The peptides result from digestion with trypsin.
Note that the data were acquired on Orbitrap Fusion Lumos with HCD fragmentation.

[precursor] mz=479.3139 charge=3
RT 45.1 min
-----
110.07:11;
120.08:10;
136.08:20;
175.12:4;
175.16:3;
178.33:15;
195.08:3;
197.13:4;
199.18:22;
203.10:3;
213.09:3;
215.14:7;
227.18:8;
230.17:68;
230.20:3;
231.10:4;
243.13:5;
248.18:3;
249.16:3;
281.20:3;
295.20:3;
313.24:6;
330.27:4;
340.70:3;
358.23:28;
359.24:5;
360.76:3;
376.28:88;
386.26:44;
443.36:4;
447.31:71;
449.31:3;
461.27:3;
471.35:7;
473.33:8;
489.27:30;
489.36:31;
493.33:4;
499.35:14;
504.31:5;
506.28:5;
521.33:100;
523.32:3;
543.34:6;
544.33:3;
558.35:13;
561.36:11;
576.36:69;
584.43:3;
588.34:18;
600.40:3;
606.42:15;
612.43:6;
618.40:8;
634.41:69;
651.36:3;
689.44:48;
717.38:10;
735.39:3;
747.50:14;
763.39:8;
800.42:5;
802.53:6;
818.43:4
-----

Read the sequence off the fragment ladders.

The precursor sits at m/z 479.3139 with charge 3+, so the neutral mass is 1434.920 Da.

y series, reading in from the C-terminus, initial value water plus a proton (19.018):
y1 376.28: +357.26 = K(+229.16)
y2 447.31: +71.03 = A
y3 576.36: +129.05 = E
y4 689.44: +113.08 = L/I
y5 802.53: +113.09 = L/I
From the last y ion to the intact peptide (MH+): 633.40 = a gap (residues unknown)

b series, N-terminal residue first, counted from a proton (1.007):
b2 521.33: +520.32 = possibly K(+229.16) + Y
b3 634.41: +113.08 = L/I
b4 747.50: +113.09 = L/I

The steps fix <520.32>LLLEAK(tmt), where a mass stands for residues that they leave open. Read L as L or I.

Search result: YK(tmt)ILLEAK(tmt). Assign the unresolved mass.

520.32 Da is YK(tmt), whose residues add up to 520.321.
The whole peptide comes to 1434.922 Da, against 1434.920 measured.

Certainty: very strong
Assigned peaks: 136.08: immonium Y | 199.18: int IL-CO | 215.14: int LE-CO | 227.18: int IL | 230.17: tag ion | 243.13: int LE | 376.28: y1 | 443.36: int K(tmt)I-CO | 447.31: y2 | 471.35: int K(tmt)I | 493.33: a2 | 504.31: b2-NH3 | 521.33: b2 | 558.35: y3-H2O | 576.36: y3 | 584.43: int K(tmt)IL | 606.42: a3 | 634.41: b3 | 689.44: y4 | 747.50: b4 | 802.53: y5